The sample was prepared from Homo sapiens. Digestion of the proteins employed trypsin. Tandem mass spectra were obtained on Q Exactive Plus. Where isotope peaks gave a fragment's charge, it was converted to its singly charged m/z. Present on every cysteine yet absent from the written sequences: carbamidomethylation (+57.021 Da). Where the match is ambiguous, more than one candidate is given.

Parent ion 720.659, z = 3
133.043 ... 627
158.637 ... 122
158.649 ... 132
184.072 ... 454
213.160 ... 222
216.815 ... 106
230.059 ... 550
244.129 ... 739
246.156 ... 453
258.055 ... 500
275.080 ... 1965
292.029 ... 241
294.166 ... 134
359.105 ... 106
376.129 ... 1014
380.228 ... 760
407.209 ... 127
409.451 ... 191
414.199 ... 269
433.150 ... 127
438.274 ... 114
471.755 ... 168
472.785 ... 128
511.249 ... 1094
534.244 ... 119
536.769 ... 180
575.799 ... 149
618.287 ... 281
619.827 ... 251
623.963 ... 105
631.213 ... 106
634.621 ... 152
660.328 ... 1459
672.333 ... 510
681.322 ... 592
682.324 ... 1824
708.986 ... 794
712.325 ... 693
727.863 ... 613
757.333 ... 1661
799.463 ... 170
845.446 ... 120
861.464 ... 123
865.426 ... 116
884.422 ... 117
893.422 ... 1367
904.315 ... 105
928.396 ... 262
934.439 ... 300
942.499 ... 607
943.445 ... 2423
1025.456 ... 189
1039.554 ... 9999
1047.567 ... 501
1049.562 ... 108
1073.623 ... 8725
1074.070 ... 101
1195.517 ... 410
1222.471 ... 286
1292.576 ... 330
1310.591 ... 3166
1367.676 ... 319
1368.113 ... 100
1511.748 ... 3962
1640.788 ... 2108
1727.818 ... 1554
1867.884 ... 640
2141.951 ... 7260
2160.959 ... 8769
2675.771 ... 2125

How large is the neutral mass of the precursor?
Subtract 1.00728 from the m/z and multiply the result by 3: 2158.955 Da.

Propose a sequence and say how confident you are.
CNTGSEGSEAQPPGKPSTEAR
How sure: 0.99
Close rivals: none

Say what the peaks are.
{"y10": 1039.554, "y15": 1511.748, "y19++": 943.445, "y16": 1640.788, "b2": 275.080, "y17": 1727.818, "y6": 660.328, "b3": 376.129, "PPGK internal": 380.228, "y19-H2O": 1867.884, "a1": 133.043, "y14++": 727.863, "y9": 942.499, "b2-NH3": 258.055, "y2": 246.156, "y19-H2O++": 934.439, "y12++": 619.827, "y9++": 471.755, "y11-NH3++": 575.799, "b4": 433.150, "y8": 845.446, "b3-NH3": 359.105, "b6-H2O": 631.213, "b9-H2O": 904.315}

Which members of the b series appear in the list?
b2, b3 and b4.

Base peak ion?
The m/z 1039.554 peak is y10, meaning the last 10 residues (PPGKPSTEAR), charge 1+.

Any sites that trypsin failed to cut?
Missed sites: 0.

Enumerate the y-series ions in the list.
y2, y6, y8, y9, y10, y12, y14, y15, y16, y17 and y19.